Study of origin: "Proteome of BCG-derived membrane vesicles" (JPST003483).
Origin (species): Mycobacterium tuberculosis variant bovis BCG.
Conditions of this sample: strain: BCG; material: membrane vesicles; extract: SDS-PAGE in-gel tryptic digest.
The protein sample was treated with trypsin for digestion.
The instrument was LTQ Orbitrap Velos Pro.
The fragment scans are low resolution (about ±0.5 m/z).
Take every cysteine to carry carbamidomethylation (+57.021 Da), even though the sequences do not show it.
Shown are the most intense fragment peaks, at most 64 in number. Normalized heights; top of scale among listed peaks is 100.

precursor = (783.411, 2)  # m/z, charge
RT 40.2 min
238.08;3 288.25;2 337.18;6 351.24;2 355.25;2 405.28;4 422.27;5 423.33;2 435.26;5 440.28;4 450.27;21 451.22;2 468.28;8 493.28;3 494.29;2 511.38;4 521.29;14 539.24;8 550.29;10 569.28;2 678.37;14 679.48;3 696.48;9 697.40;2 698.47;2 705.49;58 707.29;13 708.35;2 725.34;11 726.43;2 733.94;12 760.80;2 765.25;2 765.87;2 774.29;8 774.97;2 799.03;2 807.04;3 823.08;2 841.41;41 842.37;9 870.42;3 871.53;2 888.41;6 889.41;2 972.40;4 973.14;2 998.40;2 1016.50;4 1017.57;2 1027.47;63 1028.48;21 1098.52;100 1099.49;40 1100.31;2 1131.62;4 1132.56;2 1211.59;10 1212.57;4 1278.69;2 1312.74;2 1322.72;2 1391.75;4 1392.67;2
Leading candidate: VGPTIAWYQDFLR - 0.99
Modified residues: none | Matched intensity: 90% | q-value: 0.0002 | Species: Mycobacterium tuberculosis | Neutral mass: 1564.807 Da
Identified fragments:
m/z 288.25: y2
m/z 337.18: b4-18
m/z 435.26: y3
m/z 440.28: a5
m/z 450.27: b5-18
m/z 451.22: b5-18+i
m/z 468.28: b5
m/z 511.38: a6
m/z 521.29: b6-18
m/z 539.24: b6
m/z 550.29: y4
m/z 678.37: y5
m/z 679.48: y5+i
m/z 696.48: y11-18^2
m/z 705.49: y11^2
m/z 707.29: b7-18
m/z 708.35: b7-18+i
m/z 725.34: b7
m/z 726.43: b7+i
m/z 733.94: y12^2
m/z 774.29: precursor-18^2
m/z 841.41: y6
m/z 842.37: y6+i
m/z 870.42: b8-18
m/z 871.53: b8-18+i
m/z 888.41: b8
m/z 889.41: b8+i
m/z 1016.50: b9
m/z 1017.57: b9+i
m/z 1027.47: y7
m/z 1028.48: y7+i
m/z 1098.52: y8
m/z 1099.49: y8+i
m/z 1131.62: b10
m/z 1132.56: b10+i
m/z 1211.59: y9
m/z 1212.57: y9+i
m/z 1278.69: b11
m/z 1312.74: y10